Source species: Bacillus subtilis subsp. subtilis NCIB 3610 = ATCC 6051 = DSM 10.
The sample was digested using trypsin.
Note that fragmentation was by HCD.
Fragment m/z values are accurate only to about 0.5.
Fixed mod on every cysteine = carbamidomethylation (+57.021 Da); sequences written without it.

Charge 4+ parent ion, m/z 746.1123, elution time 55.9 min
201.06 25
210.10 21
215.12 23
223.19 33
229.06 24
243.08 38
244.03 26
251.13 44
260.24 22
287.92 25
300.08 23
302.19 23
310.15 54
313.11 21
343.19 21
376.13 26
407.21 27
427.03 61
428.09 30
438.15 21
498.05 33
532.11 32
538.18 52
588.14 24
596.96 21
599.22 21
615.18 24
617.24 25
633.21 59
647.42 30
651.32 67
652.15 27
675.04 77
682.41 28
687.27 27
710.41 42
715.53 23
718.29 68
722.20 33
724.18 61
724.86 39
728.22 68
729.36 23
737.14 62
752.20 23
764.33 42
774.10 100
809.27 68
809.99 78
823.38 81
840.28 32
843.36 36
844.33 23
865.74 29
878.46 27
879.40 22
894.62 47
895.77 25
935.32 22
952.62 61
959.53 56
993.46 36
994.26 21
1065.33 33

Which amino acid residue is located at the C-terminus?
K, that is, lysine.

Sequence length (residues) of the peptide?
26 residues in total.

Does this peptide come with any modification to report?
No.

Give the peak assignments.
{"y2": 260.24, "y3": 407.21, "y6": 722.20, "y7": 823.38, "y8": 952.62, "y9": 1065.33, "y13++": 718.29, "b4": 438.15, "b11++": 675.04, "b13++": 774.10, "b14++": 809.27, "b15++": 865.74, "b16++": 894.62, "b16+++": 596.96, "y8-NH3": 935.32}

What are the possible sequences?
1. NAHDEGFYREEVVALGELETDEAFLK | secure

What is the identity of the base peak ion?
That peak, m/z 774.10, is b13++: the first 13 residues (NAHDEGFYREEVV), charge 2+.

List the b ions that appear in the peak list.
b4, b11, b13, b14, b15 and b16.